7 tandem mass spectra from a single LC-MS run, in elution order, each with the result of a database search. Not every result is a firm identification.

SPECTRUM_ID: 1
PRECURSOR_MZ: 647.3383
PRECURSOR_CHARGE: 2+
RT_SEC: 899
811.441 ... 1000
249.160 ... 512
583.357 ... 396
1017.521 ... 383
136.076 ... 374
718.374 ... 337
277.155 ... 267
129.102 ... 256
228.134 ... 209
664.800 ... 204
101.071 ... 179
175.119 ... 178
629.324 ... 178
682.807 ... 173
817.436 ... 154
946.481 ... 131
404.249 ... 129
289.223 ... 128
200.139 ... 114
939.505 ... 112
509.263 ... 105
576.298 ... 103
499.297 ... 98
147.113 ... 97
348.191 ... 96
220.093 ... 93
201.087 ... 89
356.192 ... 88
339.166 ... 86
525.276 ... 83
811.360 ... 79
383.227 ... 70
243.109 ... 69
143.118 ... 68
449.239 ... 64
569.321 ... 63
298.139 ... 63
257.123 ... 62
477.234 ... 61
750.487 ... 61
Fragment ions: 129.102 [y1-18], 136.076 [imm. Y], 147.113 [y1], 201.087 [internal AE], 249.160 [a2], 277.155 [b2], 289.223 [y2], 348.191 [b3], 404.249 [y3], 449.239 [a4], 477.234 [b4], 509.263 [y10^2], 576.298 [b5], 629.324 [b6-18], 718.374 [b7], 817.436 [y8], 946.481 [y9], 1017.521 [y10]
Putative peptide: YLAEVAAGDDK[Methyl]K (confidence 90%)
Modified residues: methylation on K11
Residues whose order the peaks leave open: Y1-L2, G8-D9

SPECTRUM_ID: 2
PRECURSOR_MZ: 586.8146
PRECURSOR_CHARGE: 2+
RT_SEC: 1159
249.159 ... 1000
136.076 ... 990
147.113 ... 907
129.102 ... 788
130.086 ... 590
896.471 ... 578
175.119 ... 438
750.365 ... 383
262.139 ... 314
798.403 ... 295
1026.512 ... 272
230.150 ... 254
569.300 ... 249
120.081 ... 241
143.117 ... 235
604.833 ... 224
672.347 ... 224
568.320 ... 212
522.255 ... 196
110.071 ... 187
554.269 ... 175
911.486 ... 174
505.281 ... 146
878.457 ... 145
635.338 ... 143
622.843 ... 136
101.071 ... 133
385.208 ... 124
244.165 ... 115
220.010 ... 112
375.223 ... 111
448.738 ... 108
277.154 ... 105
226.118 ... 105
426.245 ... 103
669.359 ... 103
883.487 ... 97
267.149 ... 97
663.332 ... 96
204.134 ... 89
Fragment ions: 129.102 [y1-18], 130.086 [y1-17], 136.076 [imm. Y], 147.113 [y1], 230.150 [internal SK[Methyl]], 249.159 [a2], 262.139 [y2], 277.154 [b2], 375.223 [y3], 448.738 [y7^2], 505.281 [y8^2], 522.255 [internal SK[Methyl]YE], 669.359 [b5], 798.403 [b6], 878.457 [y7-18], 883.487 [a7], 896.471 [y7], 911.486 [b7], 1026.512 [b8]
Putative peptide: YISK[Methyl]YELDK (confidence 75%); or YISKYE[Methyl]LDK (confidence 5%)

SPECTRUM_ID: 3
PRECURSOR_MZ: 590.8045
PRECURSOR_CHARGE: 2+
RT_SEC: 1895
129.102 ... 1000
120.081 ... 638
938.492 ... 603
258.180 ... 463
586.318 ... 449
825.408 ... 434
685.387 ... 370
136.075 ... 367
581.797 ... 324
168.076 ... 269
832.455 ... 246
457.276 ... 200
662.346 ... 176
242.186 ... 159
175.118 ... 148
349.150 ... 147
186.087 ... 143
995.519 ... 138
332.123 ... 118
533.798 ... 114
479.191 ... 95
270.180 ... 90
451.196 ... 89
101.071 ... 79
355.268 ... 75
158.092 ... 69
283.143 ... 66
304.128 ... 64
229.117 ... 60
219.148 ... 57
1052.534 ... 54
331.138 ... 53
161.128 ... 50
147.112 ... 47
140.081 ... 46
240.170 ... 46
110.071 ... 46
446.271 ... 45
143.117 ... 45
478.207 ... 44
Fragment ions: no assignments
Putative peptide: unknown

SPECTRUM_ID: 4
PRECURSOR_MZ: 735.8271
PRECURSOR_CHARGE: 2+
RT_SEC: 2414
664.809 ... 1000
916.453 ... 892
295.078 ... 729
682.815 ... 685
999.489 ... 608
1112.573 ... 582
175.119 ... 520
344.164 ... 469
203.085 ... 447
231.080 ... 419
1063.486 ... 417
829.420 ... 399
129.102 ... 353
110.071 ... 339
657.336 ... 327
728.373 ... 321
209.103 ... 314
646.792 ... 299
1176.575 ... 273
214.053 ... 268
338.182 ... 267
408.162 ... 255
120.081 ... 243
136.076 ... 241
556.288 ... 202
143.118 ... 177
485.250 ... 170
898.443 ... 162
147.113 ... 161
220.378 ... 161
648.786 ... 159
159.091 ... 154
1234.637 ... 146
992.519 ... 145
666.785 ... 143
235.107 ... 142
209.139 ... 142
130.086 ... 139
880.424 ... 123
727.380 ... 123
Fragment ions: 120.081 [imm. F], 136.076 [imm. Y], 175.119 [y1], 295.078 [b2], 338.182 [y2], 408.162 [b3], 485.250 [y3], 556.288 [y4], 657.336 [y5], 728.373 [y6], 829.420 [y7], 898.443 [y8-18], 916.453 [y8], 999.489 [y9-64], 1063.486 [y9], 1112.573 [y10-64], 1176.575 [y10]
Putative peptide: MM[Dioxidation]LM[Oxidation]STATAFYR (confidence 55%); or M[Dioxidation]MLM[Oxidation]STATAFYR (confidence 35%)

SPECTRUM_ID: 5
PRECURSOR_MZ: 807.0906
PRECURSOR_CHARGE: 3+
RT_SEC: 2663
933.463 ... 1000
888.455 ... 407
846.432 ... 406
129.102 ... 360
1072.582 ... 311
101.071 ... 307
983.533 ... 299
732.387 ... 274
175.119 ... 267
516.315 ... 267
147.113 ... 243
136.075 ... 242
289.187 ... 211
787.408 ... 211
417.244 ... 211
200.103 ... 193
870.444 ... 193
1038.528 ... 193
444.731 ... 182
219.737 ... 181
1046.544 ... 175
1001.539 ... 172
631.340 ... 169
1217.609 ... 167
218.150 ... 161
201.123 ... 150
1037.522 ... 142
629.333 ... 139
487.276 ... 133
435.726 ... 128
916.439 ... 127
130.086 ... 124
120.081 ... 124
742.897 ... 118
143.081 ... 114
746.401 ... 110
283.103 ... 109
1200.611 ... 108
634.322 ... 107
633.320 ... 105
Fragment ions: 101.071 [imm. Q], 129.102 [y1-18], 130.086 [y1-17], 136.075 [imm. Y], 143.081 [b2], 147.113 [y1], 200.103 [internal AQ], 201.123 [y2-17], 218.150 [y2], 289.187 [y3], 417.244 [y4], 516.315 [y5], 631.340 [y6], 732.387 [y7], 846.432 [y8], 916.439 [y9-17], 933.463 [y9], 1046.544 [y10], 1217.609 [y12]
Putative peptide: AAYNQVK[Methyl]TIAQGNLSNTDVQAAK (confidence 75%)

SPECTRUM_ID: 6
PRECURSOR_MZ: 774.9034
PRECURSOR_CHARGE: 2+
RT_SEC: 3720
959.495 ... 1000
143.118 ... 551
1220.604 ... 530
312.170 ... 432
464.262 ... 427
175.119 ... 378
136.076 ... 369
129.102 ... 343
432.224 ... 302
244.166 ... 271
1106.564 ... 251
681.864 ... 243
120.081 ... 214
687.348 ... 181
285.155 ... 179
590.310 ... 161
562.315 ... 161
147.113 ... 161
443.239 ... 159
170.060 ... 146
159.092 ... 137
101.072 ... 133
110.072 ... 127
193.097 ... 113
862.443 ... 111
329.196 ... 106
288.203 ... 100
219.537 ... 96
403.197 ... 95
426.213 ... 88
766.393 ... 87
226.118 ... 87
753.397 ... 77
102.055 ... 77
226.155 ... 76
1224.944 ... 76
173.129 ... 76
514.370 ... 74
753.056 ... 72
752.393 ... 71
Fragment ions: 120.081 [imm. F], 159.092 [imm. W], 175.119 [y1], 312.170 [b2-17], 329.196 [b2], 426.213 [b3-17], 443.239 [b3], 464.262 [y4], 562.315 [a4], 590.310 [b4], 681.864 [y12^2], 766.393 [prec-17^2], 862.443 [y8], 959.495 [y9], 1106.564 [y10], 1220.604 [y11]
Putative peptide: WK[Methyl]NFPSPVDAAFR (confidence 90%)
Modified residues: methylation on K2
Residues whose order the peaks leave open: S6-D9, A10-F12

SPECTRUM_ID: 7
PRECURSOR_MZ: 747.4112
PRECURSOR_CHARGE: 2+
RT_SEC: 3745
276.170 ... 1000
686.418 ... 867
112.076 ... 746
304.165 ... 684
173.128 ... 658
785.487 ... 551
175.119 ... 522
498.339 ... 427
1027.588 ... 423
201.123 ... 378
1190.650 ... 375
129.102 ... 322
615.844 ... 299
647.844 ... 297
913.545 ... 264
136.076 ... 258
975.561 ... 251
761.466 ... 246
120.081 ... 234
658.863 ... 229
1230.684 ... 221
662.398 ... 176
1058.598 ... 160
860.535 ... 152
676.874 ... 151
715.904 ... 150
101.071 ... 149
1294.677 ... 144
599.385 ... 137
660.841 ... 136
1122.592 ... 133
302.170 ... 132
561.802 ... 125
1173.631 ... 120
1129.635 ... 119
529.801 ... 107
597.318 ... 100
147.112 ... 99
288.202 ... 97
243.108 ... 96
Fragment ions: 101.071 [imm. Q], 120.081 [imm. F], 129.102 [a1], 136.076 [imm. Y], 175.119 [y1], 243.108 [internal NQ], 276.170 [a2], 288.202 [y2], 304.165 [b2], 498.339 [y4], 599.385 [y5], 686.418 [y6], 785.487 [y7], 913.545 [y8], 1027.588 [y9], 1173.631 [y10-17], 1190.650 [y10]
Putative peptide: K[Formyl]FYNQVSTPLLR (confidence 85%)
Modified residues: formylation on K1
Residues whose order the peaks leave open: K1-F2, P9-L10

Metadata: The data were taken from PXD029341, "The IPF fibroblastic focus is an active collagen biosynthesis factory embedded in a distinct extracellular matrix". The biological material was derived from Homo sapiens. Laser capture microdissection coupled proteomics of lung tissue regions from idiopathic pulmonary fibrosis (IPF) specimens: fibroblastic focus, mature scar and adjacent alveoli, compared with alveoli from non-fibrotic controls. The study asks how protein composition differs between these spatial regions. The sample: material: lung tissue, laser capture microdissected; clinical group: non-fibrotic control. The proteins were cleaved with trypsin. Mass spectrometer Q Exactive HF, fragmentation HCD.